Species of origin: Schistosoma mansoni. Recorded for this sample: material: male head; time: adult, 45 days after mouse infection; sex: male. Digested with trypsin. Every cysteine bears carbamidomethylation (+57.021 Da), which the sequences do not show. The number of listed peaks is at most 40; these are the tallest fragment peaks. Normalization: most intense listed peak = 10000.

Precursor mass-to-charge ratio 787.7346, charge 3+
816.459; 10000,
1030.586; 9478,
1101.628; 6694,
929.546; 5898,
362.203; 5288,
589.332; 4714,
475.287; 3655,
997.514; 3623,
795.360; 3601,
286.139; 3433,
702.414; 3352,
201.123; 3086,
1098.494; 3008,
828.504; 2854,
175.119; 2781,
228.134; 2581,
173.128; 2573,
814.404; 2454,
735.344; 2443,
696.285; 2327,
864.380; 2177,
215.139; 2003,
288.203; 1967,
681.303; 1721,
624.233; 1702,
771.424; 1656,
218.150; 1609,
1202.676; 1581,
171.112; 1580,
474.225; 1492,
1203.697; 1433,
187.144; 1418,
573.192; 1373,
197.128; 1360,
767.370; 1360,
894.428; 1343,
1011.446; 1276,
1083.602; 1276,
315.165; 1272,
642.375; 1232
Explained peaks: [(997.514, "y9"), (201.123, "b2"), (173.128, "a2"), (771.424, "y7"), (218.150, "y2"), (315.165, "b3")]
Best hit: VTNSLILHANADDPESVMHVAK (possible, 60%) / something else (possible, 40%)
Neutral mass: 2360.182 Da